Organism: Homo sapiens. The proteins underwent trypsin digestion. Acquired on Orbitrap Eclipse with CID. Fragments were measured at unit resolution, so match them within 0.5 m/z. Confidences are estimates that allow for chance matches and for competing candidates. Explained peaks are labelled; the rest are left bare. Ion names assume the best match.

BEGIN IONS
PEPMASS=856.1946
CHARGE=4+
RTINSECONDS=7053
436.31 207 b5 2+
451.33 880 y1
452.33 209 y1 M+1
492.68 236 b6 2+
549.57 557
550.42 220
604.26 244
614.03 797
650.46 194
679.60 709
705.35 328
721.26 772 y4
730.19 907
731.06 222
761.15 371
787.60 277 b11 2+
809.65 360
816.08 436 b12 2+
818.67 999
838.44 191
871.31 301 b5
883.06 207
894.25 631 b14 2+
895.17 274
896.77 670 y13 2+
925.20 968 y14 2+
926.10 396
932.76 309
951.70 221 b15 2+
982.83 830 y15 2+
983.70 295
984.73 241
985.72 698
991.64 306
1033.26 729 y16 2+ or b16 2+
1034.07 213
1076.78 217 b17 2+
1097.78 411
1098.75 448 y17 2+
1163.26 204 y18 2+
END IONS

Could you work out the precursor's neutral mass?
Applying (m/z − 1.00728) × 4 yields 3420.749 Da.

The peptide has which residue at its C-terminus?
Residue: lysine (K).

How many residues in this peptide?
It contains 25 residues.

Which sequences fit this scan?
[TMTpro]-PIQEVLIEMTDGGVDYSFEC[Carbamidomethyl]IGNVK[TMTpro] (very strong, 99%)

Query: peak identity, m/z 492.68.
It is b6 2+ at m/z 492.68: the first 6 residues (PIQEVL), charge 2+.